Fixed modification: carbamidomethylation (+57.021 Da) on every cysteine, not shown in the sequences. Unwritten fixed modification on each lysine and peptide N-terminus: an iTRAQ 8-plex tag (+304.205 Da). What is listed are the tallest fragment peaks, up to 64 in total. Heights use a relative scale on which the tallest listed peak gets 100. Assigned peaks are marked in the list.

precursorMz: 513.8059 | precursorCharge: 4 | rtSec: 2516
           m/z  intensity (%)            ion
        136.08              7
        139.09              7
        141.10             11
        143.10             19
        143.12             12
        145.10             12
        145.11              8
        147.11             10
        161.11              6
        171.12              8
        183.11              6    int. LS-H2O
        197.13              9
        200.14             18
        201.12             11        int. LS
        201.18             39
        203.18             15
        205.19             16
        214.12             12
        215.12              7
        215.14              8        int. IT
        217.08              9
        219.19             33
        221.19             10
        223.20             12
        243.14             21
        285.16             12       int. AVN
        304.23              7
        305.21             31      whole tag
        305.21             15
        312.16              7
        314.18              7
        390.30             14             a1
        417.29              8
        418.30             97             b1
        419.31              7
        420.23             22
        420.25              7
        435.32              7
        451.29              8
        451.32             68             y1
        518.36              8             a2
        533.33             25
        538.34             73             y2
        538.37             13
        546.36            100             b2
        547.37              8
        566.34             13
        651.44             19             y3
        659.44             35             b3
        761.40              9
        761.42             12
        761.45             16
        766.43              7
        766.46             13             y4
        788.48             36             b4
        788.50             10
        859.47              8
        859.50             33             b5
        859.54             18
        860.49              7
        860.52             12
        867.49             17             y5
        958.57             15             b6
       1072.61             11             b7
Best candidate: LQLEAVNITDLSK
How sure: 0.99
PTMs: only the fixed ones
Bonds covered: 12 of 12
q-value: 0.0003
Taxon: Felis catus

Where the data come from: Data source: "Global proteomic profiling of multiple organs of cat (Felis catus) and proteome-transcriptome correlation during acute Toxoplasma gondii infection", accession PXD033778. The specimen is from Felis catus. Sample details: time: 7 days post-infection. The protease here was trypsin. MS used: TripleTOF 5600.